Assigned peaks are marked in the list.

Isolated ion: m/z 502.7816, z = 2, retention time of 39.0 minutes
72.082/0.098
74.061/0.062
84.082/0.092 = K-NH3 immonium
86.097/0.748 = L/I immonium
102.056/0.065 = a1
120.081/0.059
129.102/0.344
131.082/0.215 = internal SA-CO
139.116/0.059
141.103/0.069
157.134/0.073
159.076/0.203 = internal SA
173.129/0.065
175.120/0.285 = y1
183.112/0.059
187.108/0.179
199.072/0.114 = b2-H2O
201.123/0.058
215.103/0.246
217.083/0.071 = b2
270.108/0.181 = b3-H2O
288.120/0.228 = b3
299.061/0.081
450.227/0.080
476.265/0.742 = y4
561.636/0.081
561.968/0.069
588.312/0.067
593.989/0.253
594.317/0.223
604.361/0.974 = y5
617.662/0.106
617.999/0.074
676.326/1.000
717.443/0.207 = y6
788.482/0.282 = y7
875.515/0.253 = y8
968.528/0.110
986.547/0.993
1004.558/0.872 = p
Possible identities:
1) ESAIKGMIR (99%)
Formula: C42H77N13O13S
Bond coverage: 6 of 8
Source protein: Gamma-aminobutyric acid receptor subunit alpha-3 (GABRA3, P34903)
Taxon: Homo sapiens
Observed mass: 1003.549 Da
Residues the ladder does not order: G6-I8

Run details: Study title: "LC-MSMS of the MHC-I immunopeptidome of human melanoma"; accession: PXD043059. The sample was taken from Homo sapiens. The experiment did not involve protease digestion of the sample. What were the spectra measured on? orbitrap.